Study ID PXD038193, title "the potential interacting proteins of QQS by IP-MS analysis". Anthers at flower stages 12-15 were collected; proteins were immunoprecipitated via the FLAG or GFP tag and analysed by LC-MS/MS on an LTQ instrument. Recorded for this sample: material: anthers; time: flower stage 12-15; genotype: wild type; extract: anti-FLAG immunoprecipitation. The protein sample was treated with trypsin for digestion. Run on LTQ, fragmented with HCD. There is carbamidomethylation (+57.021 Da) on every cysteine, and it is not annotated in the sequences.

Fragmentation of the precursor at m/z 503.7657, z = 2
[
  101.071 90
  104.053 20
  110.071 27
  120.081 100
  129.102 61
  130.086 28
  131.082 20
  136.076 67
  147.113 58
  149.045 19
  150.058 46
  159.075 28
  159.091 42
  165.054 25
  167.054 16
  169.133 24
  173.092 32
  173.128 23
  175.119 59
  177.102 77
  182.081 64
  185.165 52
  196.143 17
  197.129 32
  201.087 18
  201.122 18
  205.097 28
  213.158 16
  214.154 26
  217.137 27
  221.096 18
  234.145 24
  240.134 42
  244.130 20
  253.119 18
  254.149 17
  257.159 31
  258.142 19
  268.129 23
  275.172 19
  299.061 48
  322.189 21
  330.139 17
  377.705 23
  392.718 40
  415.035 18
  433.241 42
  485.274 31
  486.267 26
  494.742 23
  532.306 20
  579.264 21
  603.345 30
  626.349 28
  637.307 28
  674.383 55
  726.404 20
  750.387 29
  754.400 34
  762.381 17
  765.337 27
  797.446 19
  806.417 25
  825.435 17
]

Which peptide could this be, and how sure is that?
GFQAAVSAGAK
Probability correct: 0.90
Alternative assignments: none close

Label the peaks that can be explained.
imm. F at 120.08 | imm. Q at 101.07 | a(2) at 177.10 | y(1)-H2O at 129.10 | y(1) at 147.11 | y(8) at 674.38 | y(5) at 433.24 | y(9)-H2O++ at 392.72 | y(3)-H2O at 257.16 | y(7) at 603.35 | b(2) at 205.10 | y(1)-NH3 at 130.09 | y(6) at 532.31 | y(3)-NH3 at 258.14 | y(3) at 275.17 | y(2)-NH3 at 201.12